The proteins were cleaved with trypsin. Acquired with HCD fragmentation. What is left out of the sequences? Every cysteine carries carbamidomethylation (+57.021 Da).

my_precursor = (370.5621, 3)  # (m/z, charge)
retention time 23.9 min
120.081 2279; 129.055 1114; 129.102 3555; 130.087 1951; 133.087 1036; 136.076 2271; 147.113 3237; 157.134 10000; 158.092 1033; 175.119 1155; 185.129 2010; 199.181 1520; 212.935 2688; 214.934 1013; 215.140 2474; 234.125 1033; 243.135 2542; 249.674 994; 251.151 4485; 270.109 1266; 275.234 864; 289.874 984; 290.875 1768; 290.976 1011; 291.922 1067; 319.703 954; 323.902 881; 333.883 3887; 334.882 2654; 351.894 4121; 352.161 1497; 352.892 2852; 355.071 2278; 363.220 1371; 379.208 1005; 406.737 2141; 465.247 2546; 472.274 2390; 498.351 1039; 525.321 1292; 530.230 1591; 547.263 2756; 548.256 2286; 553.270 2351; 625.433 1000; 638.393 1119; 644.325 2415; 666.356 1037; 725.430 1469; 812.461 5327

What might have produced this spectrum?
LAISSLHQIK
P(correct): 99%

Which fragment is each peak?
y1-H2O (129.102); y1-NH3 (130.087); y1 (147.113); a2 (157.134); b2 (185.129); y5++ (319.703); y6++ (363.220); int LHQ (379.208); y7++ (406.737); b5 (472.274); y4 (525.321); y5 (638.393); y6 (725.430); y7 (812.461)

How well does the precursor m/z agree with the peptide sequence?
With a calculated m/z of 370.5608, the error comes to +3.6 ppm.

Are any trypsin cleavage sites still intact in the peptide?
None.

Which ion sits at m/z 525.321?
Identity of m/z 525.321: y4 - the last 4 residues (HQIK), charge 1+.

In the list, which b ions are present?
b2 and b5.